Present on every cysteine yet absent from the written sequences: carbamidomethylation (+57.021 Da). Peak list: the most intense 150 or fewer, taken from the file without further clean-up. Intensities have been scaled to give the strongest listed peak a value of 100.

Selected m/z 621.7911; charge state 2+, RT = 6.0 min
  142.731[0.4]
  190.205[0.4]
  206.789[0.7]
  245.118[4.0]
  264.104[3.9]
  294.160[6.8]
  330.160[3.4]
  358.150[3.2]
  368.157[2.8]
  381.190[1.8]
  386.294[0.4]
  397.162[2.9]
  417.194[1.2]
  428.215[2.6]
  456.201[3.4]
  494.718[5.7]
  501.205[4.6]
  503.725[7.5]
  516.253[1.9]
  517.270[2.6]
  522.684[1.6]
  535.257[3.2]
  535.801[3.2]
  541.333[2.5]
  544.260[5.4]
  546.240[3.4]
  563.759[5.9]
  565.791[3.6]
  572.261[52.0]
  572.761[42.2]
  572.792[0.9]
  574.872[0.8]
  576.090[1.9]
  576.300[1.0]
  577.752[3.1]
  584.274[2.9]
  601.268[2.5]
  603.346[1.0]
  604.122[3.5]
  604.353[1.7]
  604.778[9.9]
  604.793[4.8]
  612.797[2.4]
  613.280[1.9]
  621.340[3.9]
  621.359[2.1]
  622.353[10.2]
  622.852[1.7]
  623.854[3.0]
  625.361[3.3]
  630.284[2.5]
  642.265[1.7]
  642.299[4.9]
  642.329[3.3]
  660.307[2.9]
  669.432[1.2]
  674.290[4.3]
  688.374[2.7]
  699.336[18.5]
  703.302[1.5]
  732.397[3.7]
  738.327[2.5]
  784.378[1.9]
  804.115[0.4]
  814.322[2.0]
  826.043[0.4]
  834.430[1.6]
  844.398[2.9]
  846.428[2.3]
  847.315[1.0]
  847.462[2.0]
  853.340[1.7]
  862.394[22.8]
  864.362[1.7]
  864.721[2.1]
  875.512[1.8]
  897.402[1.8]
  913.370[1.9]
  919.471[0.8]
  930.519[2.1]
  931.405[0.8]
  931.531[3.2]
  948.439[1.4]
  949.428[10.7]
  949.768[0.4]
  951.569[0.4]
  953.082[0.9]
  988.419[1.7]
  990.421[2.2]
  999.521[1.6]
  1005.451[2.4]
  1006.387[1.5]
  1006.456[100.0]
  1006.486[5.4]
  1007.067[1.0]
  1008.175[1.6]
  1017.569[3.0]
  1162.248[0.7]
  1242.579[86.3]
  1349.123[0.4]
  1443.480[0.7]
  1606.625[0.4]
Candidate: VHGSYGHWGSR (99%)
Modified residues: none | Molecular formula: C55H75N19O15 | Mass error: -1.1 ppm | Matched intensity: 67% | Backbone bonds with an ion: 7 of 10 | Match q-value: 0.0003 | Measured neutral mass: 1241.568 Da | Stretches of unproven order: W8-R11
Assignments: 294.160 b3, 358.150 int(YGH), 381.190 b4, 494.718 y9-H2O^2, 503.725 y9^2, 544.260 b5, 572.261 y10^2, 572.761 y10^2+i, 601.268 b6, 612.797 prec-H2O^2, 613.280 prec-NH3^2, 642.299 y5, 699.336 y6, 738.327 b7, 844.398 y7-H2O, 862.394 y7, 931.405 y8-H2O, 949.428 y8, 988.419 y9-H2O, 1006.456 y9, 1242.579 prec

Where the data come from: Sample: Adineta vaga. Sample conditions: material: whole animal soluble protein extract. Proteins were subjected to digestion with trypsin. Mass spectrometer: timsTOF Pro.